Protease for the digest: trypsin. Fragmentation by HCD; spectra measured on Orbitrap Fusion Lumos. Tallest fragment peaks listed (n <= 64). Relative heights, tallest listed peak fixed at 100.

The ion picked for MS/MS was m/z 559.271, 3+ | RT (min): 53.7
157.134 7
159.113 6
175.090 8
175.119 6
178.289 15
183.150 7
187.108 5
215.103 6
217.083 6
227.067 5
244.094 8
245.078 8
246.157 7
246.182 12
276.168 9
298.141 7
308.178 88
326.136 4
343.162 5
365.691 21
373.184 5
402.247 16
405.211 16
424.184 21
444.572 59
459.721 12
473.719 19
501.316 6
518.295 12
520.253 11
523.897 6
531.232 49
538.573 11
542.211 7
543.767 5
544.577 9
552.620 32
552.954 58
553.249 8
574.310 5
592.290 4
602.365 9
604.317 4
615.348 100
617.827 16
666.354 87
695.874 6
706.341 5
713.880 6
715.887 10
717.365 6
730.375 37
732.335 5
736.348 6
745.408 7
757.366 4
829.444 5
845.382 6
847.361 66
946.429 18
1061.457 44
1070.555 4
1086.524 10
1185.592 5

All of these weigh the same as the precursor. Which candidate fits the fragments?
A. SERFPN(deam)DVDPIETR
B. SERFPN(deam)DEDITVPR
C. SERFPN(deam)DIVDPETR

SERFPN(deam)DVDPIETR, candidate A. Matched b and y ions stand at 19 for A, 9 for B and 11 for C.

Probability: 0.95
Labelled peaks:
  175.119 y1
  187.108 internal-DV-CO
  215.103 internal-DV
  217.083 b2
  276.168 y2
  308.178 y5^2+
  365.691 y6^2+
  373.184 b3
  405.211 y3
  424.184 b7^2+
  473.719 b8^2+
  518.295 y4
  520.253 b4
  531.232 b9^2+
  542.211 internal-PN(deam)DVD
  615.348 y5
  730.375 y6
  732.335 b6
  829.444 y7
  847.361 b7
  946.429 b8
  1061.457 b9